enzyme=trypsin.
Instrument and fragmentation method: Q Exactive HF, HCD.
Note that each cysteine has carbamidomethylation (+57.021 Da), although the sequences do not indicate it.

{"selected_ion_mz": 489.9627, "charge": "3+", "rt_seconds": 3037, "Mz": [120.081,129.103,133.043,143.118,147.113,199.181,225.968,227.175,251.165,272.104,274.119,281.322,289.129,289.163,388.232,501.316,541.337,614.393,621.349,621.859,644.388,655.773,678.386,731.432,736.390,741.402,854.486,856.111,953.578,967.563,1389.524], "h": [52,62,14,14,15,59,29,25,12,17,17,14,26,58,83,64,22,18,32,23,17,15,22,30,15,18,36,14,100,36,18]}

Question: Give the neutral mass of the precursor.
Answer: 1466.866 Da, from (m/z − 1.00728) × 3.

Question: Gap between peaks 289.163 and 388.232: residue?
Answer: Difference 99.069, in line with valine (V) (residue mass 99.068).

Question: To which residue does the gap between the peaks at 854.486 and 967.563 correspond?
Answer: The distance between the peaks is 113.077, which fits the residue mass of leucine or isoleucine (L/I), 113.084.

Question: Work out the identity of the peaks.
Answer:
953.578: y9
388.232: y4
501.316: y5
199.181: a2
289.163: y3
967.563: b8
854.486: b7
621.349: y11^2+
227.175: b2
541.337: y10^2+
614.393: y6
274.119: int. LC
133.043: immonium C(cam)
251.165: y5^2+

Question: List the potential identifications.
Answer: ILCKPLEILVGGR (high)

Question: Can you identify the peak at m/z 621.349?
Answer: The peak at m/z 621.349 comes from y11^2+, that is, the last 11 residues (CKPLEILVGGR), charge 2+.

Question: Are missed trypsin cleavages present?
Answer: It has none.

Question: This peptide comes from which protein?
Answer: Probable ATP-dependent RNA helicase DDX46 (SMAX5B_004205, A0A2U9B7U2), residues 589 to 601; the same sequence is also encoded elsewhere (other genes: 2).

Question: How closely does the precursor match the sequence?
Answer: The calculated m/z equals 489.9620; accordingly, the error equals +1.3 ppm.